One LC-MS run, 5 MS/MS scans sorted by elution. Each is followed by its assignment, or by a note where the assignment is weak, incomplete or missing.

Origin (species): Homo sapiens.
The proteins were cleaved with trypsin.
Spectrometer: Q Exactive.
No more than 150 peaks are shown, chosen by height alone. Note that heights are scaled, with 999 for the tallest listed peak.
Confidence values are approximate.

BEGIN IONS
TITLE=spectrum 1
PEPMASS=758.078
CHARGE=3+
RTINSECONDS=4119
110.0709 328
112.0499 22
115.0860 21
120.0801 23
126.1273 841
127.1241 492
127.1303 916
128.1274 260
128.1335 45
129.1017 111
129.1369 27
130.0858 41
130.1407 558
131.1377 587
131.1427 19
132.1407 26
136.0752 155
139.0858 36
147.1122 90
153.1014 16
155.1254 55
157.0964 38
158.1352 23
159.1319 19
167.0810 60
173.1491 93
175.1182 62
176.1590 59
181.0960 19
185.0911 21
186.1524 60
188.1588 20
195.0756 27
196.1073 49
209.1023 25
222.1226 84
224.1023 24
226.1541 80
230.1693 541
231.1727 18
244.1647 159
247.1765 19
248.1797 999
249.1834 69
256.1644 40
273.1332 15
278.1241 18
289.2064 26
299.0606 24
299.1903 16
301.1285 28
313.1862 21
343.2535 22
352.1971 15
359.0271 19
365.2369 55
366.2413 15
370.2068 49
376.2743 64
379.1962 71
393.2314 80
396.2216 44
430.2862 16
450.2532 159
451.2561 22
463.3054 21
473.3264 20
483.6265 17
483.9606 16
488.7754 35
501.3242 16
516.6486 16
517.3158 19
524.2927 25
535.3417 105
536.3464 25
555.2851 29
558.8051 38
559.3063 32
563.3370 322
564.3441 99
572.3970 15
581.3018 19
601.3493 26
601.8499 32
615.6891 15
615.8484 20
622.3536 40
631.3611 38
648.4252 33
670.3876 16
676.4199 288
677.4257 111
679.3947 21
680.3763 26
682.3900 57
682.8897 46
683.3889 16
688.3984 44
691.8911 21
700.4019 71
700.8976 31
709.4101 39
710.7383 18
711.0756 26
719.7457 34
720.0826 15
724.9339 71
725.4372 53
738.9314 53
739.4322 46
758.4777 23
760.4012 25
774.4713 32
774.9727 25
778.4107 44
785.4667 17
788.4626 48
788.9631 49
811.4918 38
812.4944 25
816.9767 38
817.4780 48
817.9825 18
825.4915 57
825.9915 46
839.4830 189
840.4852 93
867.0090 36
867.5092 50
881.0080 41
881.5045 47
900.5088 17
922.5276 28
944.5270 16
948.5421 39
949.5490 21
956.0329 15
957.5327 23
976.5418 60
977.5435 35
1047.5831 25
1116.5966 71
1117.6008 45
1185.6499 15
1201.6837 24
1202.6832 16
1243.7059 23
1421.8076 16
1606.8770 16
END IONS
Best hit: [TMT6plex]-YGLIYHAS[Phospho]LVGQTSPK[TMT6plex]
Assignment confidence: 0.40
Not ruled out: [TMT6plex]-YGLIYHASLVGQTS[Phospho]PK[TMT6plex], 0.40; [TMT6plex]-YGLIYHASLVGQT[Phospho]SPK[TMT6plex], 0.15
The fragments leave the site open.
From protein: Nucleolar protein 58 (NOP58, Q9Y2X3) | Residues: 338-353 | Measured neutral mass: 2271.212 Da
Assigned peaks, taking the likeliest candidate:
ion	m/z
immonium H	110.0709
tag reporter	126.1273
tag reporter	127.1241
tag reporter	127.1303
tag reporter	128.1274
tag reporter	128.1335
tag reporter	129.1369
tag reporter	130.1407
tag reporter	131.1377
tag reporter	131.1427
tag reporter M+1	132.1407
immonium Y	136.0752
tag ion	230.1693
tag ion M+1	231.1727
a1	365.2369
a1 M+1	366.2413
y1	376.2743
b1	393.2314
b2	450.2532
b2 M+1	451.2561
y2	473.3264
b6 2+	488.7754
b7 2+	524.2927
a3	535.3417
a3 M+1	536.3464
b8-H3PO4 2+	558.8051
b8-H3PO4 2+ M+1	559.3063
b3	563.3370
b3 M+1	564.3441
a4	648.4252
b4	676.4199
b4 M+1	677.4257
a5	811.4918
a5 M+1	812.4944
b5	839.4830
b5 M+1	840.4852
a6	948.5421
a6 M+1	949.5490
b6	976.5418
b6 M+1	977.5435
b7	1047.5831
b8-H3PO4	1116.5966
b8-H3PO4 M+1	1117.6008

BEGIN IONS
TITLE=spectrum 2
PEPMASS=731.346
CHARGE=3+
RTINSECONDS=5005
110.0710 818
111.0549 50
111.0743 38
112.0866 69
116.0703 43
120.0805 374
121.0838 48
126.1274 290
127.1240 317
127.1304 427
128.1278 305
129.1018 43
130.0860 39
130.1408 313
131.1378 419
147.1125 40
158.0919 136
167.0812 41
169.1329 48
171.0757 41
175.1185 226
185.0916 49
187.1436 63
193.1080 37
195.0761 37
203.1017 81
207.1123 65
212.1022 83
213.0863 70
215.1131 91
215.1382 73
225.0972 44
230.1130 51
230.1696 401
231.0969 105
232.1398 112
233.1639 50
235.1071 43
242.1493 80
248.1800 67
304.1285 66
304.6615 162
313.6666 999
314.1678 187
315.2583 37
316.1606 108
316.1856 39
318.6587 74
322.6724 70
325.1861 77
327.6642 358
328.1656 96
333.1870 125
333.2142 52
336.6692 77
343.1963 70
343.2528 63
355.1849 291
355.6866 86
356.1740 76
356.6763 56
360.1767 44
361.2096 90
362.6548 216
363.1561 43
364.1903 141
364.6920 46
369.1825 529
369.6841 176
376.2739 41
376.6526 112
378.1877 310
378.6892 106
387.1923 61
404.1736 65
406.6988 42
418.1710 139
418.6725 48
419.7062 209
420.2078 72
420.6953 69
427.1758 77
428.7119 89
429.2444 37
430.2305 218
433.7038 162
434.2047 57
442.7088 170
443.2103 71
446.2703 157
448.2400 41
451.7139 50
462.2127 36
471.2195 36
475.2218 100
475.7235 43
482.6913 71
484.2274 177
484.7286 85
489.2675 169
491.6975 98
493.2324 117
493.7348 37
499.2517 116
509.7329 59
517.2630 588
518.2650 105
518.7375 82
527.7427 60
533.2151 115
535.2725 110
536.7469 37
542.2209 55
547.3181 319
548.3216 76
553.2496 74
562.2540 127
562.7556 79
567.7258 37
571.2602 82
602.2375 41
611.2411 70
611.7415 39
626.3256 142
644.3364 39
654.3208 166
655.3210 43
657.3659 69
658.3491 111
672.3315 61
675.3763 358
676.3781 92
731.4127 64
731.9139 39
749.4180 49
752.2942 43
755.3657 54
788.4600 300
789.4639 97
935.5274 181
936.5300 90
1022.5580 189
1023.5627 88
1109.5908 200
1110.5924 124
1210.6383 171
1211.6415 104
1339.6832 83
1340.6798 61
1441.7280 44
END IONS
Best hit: [TMT6plex]-MSSHT[Phospho]ETSSFLQTLTGR
Assignment confidence: 0.60
Not ruled out: [TMT6plex]-MSS[Phospho]HTETSSFLQTLTGR, 0.30; [TMT6plex]-MS[Phospho]SHTETSSFLQTLTGR, 0.10
The fragments leave the site open.
From protein: Dedicator of cytokinesis protein 7 (DOCK7, Q96N67) | Residues: 962-978 | Measured neutral mass: 2191.016 Da
Assigned peaks, taking the likeliest candidate:
ion	m/z
immonium H	110.0710
immonium H M+1	111.0743
immonium R-NH3	112.0866
immonium F	120.0805
immonium F M+1	121.0838
tag reporter	126.1274
tag reporter	127.1240
tag reporter	127.1304
tag reporter	128.1278
tag reporter	130.1408
tag reporter	131.1378
y1-NH3	158.0919
y1	175.1185
internal TL-CO	187.1436
internal ET-CO	203.1017
internal SF-CO	207.1123
internal QT-H2O	212.1022
internal ET-H2O	213.0863
y2-NH3	215.1131
internal TL	215.1382
internal SH	225.0972
internal QT	230.1130
tag ion	230.1696
internal ET	231.0969
y2	232.1398
internal SF	235.1071
internal LQ	242.1493
y3-NH3	316.1606
internal TLT	316.1856
internal LQT-H2O	325.1861
b4-H2O 2+	327.6642
b4-H2O 2+ M+1	328.1656
y3	333.1870
a1	333.2142
b4 2+	336.6692
internal LQT	343.1963
b1	361.2096
b5-H3PO4 2+	378.1877
b5-H3PO4 2+ M+1	378.6892
b5-H2O 2+	418.1710
b5-H2O 2+ M+1	418.6725
b5 2+	427.1758
y4-NH3	429.2444
b2-H2O	430.2305
b6-H3PO4 2+	442.7088
b6-H3PO4 2+ M+1	443.2103
y4	446.2703
b2	448.2400
b6-H2O 2+	482.6913
b6 2+	491.6975
b7-H3PO4 2+	493.2324
b7-H3PO4 2+ M+1	493.7348
b3-H2O	517.2630
b3-H2O M+1	518.2650
b7-H2O 2+	533.2151
b3	535.2725
b8-H3PO4 2+	536.7469
b7 2+	542.2209
y5	547.3181
y5 M+1	548.3216
a4	644.3364
b4-H2O	654.3208
b4-H2O M+1	655.3210
y6-H2O	657.3659
y6-NH3	658.3491
b4	672.3315
y6	675.3763
y6 M+1	676.3781
b5-H3PO4	755.3657
y7	788.4600
y7 M+1	789.4639
y8	935.5274
y8 M+1	936.5300
y9	1022.5580
y9 M+1	1023.5627
y10	1109.5908
y10 M+1	1110.5924
y11	1210.6383
y11 M+1	1211.6415
y12	1339.6832
y12 M+1	1340.6798

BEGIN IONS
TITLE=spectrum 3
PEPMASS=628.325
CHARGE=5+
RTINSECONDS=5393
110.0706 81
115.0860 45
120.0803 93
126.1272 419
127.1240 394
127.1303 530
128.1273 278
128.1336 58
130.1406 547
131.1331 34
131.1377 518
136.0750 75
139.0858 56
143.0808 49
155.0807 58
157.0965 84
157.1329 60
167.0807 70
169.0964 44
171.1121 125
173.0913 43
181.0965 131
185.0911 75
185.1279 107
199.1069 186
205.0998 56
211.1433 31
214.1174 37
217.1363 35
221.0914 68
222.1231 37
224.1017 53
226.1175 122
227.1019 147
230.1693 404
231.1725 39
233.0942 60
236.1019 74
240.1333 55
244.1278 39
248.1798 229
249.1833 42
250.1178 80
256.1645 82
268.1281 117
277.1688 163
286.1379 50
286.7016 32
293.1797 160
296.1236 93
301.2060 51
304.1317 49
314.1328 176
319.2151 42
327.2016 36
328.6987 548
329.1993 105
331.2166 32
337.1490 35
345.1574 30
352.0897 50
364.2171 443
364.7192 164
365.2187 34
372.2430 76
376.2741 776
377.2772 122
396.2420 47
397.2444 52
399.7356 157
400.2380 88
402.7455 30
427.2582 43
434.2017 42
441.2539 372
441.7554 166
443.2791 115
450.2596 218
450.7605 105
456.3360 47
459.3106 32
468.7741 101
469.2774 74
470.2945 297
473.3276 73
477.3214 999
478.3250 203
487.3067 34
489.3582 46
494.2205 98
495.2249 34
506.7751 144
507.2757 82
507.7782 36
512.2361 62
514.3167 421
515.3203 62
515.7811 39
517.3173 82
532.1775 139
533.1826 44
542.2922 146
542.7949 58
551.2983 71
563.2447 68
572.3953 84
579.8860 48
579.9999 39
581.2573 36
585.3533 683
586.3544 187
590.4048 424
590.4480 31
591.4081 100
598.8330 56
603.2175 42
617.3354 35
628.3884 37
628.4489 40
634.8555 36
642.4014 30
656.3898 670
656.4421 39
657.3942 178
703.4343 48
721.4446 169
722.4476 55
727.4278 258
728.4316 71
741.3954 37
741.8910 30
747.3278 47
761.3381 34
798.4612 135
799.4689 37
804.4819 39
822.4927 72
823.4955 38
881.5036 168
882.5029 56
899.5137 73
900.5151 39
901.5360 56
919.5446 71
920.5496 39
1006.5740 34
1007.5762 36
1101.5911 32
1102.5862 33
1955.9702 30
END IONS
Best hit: [TMT6plex]-AAAAAAAATMALAAPSS[Phospho]PTPESPTMLTK[TMT6plex]
Assignment confidence: 0.30
Not ruled out: [TMT6plex]-AAAAAAAATMALAAPSSPT[Phospho]PESPTMLTK[TMT6plex], 0.25; [TMT6plex]-AAAAAAAAT[Phospho]MALAAPSSPTPESPTMLTK[TMT6plex], 0.20; [TMT6plex]-AAAAAAAATMALAAPSSPTPES[Phospho]PTMLTK[TMT6plex], 0.15
The fragments leave the site open.
From protein: Inner centromere protein (INCENP, Q9NQS7) | Residues: 127-154 | Measured neutral mass: 3136.589 Da
Assigned peaks, taking the likeliest candidate:
ion	m/z
internal AA-CO	115.0860
tag reporter	126.1272
tag reporter	127.1240
tag reporter	127.1303
tag reporter	128.1273
tag reporter	128.1336
tag reporter	130.1406
tag reporter	131.1331
tag reporter	131.1377
internal AA	143.0808
internal AT-H2O	155.0807
internal PS-CO	157.0965
internal AL-CO	157.1329
internal PS-H2O	167.0807
internal AP	169.0964
internal PT-CO	171.1121
internal AT	173.0913
internal PT-H2O	181.0965
internal PS	185.0911
internal AL	185.1279
internal PT	199.1069
internal TM-CO	205.0998
internal AAA	214.1174
internal AAT-H2O	226.1175
internal PE	227.1019
tag ion	230.1693
tag ion M+1	231.1725
internal TM	233.0942
internal AAP	240.1333
internal AAT	244.1278
internal ALA	256.1645
internal SPT-H2O	268.1281
internal SPT	286.1379
y3-H2O 2+	286.7016
internal PES-H2O	296.1236
b1	301.2060
internal ATM	304.1317
internal PES	314.1328
internal ALAA	327.2016
internal PSS[Phospho]	352.0897
b2	372.2430
y1	376.2741
y1 M+1	377.2772
y5-H2O 2+	402.7455
b3	443.2791
y2-H2O	459.3106
y2	477.3214
y2 M+1	478.3250
internal PTPES	512.2361
b4	514.3167
b4 M+1	515.3203
y3-H2O	572.3953
b5	585.3533
b5 M+1	586.3544
y3	590.4048
y3 M+1	591.4081
b6	656.3898
b6 M+1	657.3942
y4-H2O	703.4343
y4	721.4446
y4 M+1	722.4476
b7	727.4278
b7 M+1	728.4316
b8	798.4612
b8 M+1	799.4689
y5-H2O	804.4819
y5	822.4927
y5 M+1	823.4955
b9-H2O	881.5036
b9-H2O M+1	882.5029
b9	899.5137
b9 M+1	900.5151
y6-H2O	901.5360
y6	919.5446
y6 M+1	920.5496
y7	1006.5740
y7 M+1	1007.5762
b11	1101.5911
b11 M+1	1102.5862

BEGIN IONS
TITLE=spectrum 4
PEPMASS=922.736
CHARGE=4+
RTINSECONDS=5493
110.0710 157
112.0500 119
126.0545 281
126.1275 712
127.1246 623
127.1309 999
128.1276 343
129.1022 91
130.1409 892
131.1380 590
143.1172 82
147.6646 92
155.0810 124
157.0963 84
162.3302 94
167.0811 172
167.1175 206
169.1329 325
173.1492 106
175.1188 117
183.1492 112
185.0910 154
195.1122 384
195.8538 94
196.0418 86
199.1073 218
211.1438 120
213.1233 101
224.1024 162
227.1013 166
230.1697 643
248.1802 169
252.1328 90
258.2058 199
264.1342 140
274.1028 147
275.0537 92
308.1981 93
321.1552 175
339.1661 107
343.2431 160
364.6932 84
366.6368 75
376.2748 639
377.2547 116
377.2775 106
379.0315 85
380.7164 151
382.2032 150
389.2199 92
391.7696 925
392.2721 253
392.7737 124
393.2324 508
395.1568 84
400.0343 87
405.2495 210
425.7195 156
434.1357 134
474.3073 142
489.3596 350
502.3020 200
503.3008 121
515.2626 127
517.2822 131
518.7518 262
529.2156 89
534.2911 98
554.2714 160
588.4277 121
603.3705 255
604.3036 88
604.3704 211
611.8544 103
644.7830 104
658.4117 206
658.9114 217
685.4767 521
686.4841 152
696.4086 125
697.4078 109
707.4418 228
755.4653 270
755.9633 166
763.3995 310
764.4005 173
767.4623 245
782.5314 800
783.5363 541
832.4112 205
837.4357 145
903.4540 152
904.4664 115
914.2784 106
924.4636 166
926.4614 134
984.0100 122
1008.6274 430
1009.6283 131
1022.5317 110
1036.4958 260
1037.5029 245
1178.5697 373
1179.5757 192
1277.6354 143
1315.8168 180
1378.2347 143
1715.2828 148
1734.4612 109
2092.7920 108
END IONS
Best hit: [TMT6plex]-YPLC[Carbamidomethyl]SADAAVSTTPPGS[Phospho]PPPPPPLPEPPVLK[TMT6plex]
Assignment confidence: 0.35
Not ruled out: [TMT6plex]-YPLC[Carbamidomethyl]SADAAVSTT[Phospho]PPGSPPPPPPLPEPPVLK[TMT6plex], 0.35; [TMT6plex]-YPLC[Carbamidomethyl]SADAAVST[Phospho]TPPGSPPPPPPLPEPPVLK[TMT6plex], 0.10; [TMT6plex]-YPLC[Carbamidomethyl]SADAAVS[Phospho]TTPPGSPPPPPPLPEPPVLK[TMT6plex], 0.10
The fragments leave the site open.
From protein: Death-inducer obliterator 1 (DIDO1, Q9BTC0) | Residues: 1244-1274 | Measured neutral mass: 3686.915 Da
Assigned peaks, taking the likeliest candidate:
ion	m/z
tag reporter	126.1275
tag reporter	127.1246
tag reporter	127.1309
tag reporter	128.1276
tag reporter	130.1409
tag reporter	131.1380
internal PG	155.0810
internal PP-CO	167.1175
internal PL-CO	183.1492
internal PP	195.1122
internal TP	199.1073
internal PL	211.1438
internal PE	227.1013
tag ion	230.1697
internal PPG	252.1328
internal SAD	274.1028
internal PPL	308.1981
y4 2+	343.2431
y1	376.2748
y1 M+1	377.2775
internal PPPP	389.2199
y5 2+	391.7696
y5 2+ M+1	392.2721
y5 2+ M+2	392.7737
b1	393.2324
internal PPPL	405.2495
internal C[Carbamidomethyl]SAD	434.1357
y2	489.3596
internal PPPPL	502.3020
internal PPPPL M+1	503.3008
internal PPLPE	534.2911
y3	588.4277
b3	603.3705
y10 2+	658.4117
y10 2+ M+1	658.9114
y4	685.4767
y4 M+1	686.4841
y12 2+	755.4653
y12 2+ M+1	755.9633
b4	763.3995
b4 M+1	764.4005
y5	782.5314
y5 M+1	783.5363
b6-H2O	903.4540
y7	1008.6274
y7 M+1	1009.6283
b7	1036.4958
b7 M+1	1037.5029
b9	1178.5697
b9 M+1	1179.5757
b10	1277.6354
y10	1315.8168

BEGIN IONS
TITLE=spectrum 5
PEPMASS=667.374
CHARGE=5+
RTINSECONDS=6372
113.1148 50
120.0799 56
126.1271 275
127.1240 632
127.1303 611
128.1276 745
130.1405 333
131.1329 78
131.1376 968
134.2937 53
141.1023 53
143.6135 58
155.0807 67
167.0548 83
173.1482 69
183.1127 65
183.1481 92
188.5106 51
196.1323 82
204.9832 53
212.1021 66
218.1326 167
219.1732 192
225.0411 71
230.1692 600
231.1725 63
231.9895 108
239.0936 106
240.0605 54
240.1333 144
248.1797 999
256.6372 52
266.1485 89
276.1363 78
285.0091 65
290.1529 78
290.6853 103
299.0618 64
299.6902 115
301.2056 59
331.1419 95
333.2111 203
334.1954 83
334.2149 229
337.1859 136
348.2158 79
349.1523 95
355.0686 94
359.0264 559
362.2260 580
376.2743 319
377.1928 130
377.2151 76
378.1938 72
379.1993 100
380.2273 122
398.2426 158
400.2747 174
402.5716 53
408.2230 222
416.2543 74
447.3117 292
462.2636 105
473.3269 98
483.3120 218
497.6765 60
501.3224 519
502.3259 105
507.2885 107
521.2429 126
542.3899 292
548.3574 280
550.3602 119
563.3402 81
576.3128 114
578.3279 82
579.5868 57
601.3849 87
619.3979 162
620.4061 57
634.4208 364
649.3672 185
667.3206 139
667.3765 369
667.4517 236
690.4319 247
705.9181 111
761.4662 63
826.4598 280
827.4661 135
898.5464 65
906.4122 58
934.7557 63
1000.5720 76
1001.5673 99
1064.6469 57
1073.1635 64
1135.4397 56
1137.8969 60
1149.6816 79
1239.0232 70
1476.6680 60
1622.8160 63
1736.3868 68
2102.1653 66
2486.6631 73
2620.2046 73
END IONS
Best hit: [TMT6plex]-AVTPPMPLLT[Phospho]PATPGGLPPAAAVAAAAATAK[TMT6plex]
Assignment confidence: 0.60
Not ruled out: [TMT6plex]-AVTPPMPLLTPAT[Phospho]PGGLPPAAAVAAAAATAK[TMT6plex], 0.30
The fragments leave the site open.
From protein: Poly(U)-binding-splicing factor PUF60 (PUF60, Q9UHX1) | Residues: 302-332 | Measured neutral mass: 3331.834 Da
Assigned peaks, taking the likeliest candidate:
ion	m/z
tag reporter	126.1271
tag reporter	127.1240
tag reporter	127.1303
tag reporter	128.1276
tag reporter	130.1405
tag reporter	131.1329
tag reporter	131.1376
internal PGG	212.1021
tag ion	230.1692
tag ion M+1	231.1725
internal PAA	240.1333
internal PPA	266.1485
b1	301.2056
internal PPAA	337.1859
y1	376.2743
b2	400.2747
internal PPAAA	408.2230
y2	447.3117
a3	473.3269
b3-H2O	483.3120
b3	501.3224
b3 M+1	502.3259
internal PPAAAV	507.2885
y3	548.3574
y4-H2O	601.3849
y4	619.3979
y4 M+1	620.4061
internal PPMPLL	649.3672
prec 5+	667.3765
y5	690.4319
y6	761.4662
b6	826.4598
b6 M+1	827.4661
b9	1149.6816